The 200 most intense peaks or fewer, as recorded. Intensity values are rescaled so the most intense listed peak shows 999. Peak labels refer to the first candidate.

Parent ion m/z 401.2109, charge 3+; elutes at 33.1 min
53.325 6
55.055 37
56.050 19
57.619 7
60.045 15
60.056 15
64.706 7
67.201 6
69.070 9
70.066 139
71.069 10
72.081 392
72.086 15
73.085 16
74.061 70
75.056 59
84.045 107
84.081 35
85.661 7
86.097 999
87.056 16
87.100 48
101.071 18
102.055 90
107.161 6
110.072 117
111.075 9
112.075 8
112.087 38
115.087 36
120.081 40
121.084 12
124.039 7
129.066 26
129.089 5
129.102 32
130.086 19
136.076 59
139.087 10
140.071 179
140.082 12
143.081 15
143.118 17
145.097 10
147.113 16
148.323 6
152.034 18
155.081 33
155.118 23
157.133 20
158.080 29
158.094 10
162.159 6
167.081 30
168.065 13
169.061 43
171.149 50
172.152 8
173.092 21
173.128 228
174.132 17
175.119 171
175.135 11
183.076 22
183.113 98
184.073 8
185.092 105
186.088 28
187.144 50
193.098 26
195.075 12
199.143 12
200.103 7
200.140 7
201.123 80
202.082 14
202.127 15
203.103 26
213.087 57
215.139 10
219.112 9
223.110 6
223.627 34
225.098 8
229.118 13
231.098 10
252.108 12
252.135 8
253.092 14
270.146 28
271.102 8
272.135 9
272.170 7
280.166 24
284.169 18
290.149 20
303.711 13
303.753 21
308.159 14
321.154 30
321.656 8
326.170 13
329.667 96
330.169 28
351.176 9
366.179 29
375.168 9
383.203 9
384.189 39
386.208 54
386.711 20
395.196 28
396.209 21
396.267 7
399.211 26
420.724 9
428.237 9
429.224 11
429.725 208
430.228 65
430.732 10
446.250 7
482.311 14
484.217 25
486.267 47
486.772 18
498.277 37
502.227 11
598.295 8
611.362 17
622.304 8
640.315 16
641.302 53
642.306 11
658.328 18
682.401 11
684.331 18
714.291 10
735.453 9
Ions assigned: y1 +R = 175.119, y2 +D = 290.149, y3 +R = 446.250, y3++ = 223.627, y5 +PD = 658.328, y5++ = 329.667, y6++ +L = 386.208, y7++ +S = 429.725, y8++ +L = 486.267, b2 +ET = 231.098, y1-NH3 = 158.094, y2-H2O = 272.135, y3-H2O = 428.237, y3-NH3 = 429.224, y5-H2O = 640.315, y5-NH3 = 641.302, y5-NH3++ = 321.154, y7-H2O++ = 420.724, b2-H2O = 213.087, b3-H2O = 326.170, a1 = 102.055, a2 = 203.103, LS-CO internal = 173.128, LS-H2O internal = 183.113, TL-CO internal = 187.144, LS internal = 201.123, TL internal = 215.139, PDRD internal = 484.217, immonium S = 60.045, immonium P = 70.066, immonium T = 74.061, immonium E-H2O = 84.045, immonium L/I = 86.097, immonium R-NH3 = 112.087, immonium P isotope = 71.069, immonium L/I isotope = 87.100, LS-CO internal isotope = 174.132, LS internal isotope = 202.127, y5-NH3++ isotope = 321.656, y5++ isotope = 330.169, y6++ isotope = 386.711, y7++ isotope = 430.228, y7++ 2nd isotope = 430.732, y8++ isotope = 486.772, y5-NH3 isotope = 642.306
Possible sequences:
* ETLSLPDRDR [near certain]
Formula: C49H84N16O19
Monoisotopic mass: 1200.6099 Da
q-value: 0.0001
Order not fixed by the main ion series: E1-T2, P6-D7
Looks chimeric with: EAGYTAIVSHR, 3+, precursor 401.88. Ions: y3 = 399.211, y4 = 498.277, y5 = 611.362, y6 = 682.401

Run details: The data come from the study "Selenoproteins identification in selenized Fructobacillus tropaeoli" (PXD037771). The sample under study is from Fructobacillus tropaeoli. Sample conditions: strain: CRL 2034; material: cell-free extract; medium: MRSf; time: 24 h growth; extract: size-exclusion chromatography selenium peak fraction, trypsin digest. Digestion protease: trypsin. Spectra were acquired by HCD fragmentation; the instrument was Q Exactive HF.